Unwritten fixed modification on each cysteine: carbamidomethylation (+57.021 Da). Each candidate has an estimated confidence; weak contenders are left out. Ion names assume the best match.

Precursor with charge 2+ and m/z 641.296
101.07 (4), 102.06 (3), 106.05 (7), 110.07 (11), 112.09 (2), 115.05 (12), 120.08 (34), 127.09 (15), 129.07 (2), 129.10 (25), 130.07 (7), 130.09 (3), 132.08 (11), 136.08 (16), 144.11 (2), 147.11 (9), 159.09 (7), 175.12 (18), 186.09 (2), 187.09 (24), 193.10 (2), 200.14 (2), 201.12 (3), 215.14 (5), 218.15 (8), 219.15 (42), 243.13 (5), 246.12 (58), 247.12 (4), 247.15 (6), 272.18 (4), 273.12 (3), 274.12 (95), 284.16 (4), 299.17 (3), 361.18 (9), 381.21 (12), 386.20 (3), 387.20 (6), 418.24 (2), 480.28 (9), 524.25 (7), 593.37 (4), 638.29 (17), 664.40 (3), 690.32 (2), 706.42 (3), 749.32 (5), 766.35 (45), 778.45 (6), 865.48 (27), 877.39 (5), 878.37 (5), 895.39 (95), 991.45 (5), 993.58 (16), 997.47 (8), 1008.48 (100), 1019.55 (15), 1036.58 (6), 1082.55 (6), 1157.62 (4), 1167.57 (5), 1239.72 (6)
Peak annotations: 175.12 is y1; 361.18 is y3; 524.25 is y4; 638.29 is y5; 766.35 is y6; 895.39 is y7; 1008.48 is y8; 274.12 is b2; 387.20 is b3; 749.32 is y6-NH3; 877.39 is y7-H2O; 878.37 is y7-NH3; 991.45 is y8-NH3; 246.12 is a2; 215.14 is int(IE-CO); 243.13 is int(IE); 101.07 is Q immonium; 102.06 is E immonium; 112.09 is R-NH3 immonium; 136.08 is Y immonium; 159.09 is W immonium
ID: SWIEQNYGER
Confidence: 99%
PTMs: none
Explained intensity: 57%
Bond coverage: 7 of 9

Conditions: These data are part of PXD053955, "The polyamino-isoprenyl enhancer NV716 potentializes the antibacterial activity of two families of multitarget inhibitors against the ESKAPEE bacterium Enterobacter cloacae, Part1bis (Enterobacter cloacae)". The specimen is from Enterobacter cloacae. The study tests whether the membrane-permeabilizing enhancer NV716 lets oxadiazolone (OX) and cyclipostin/cyclophostin (CyC) inhibitors act on Enterobacter cloacae. It identifies their protein targets by click-chemistry activity-based protein profiling. Cultures were treated with alkyne probes iBPyneOX or CyC32yne plus NV716, or DMSO plus NV716 as the control. Biotin-clicked proteins were enriched on streptavidin and compared by label-free quantification. Experimental condition: strain: ATCC 23355; material: cell lysate; extract: streptavidin enrichment of click-labelled proteins. Peptides were produced with trypsin as the protease. Analysis was carried out on Q Exactive Plus. The peak lists were processed by MaxQuant, which moves fragments of known charge to their 1+ m/z.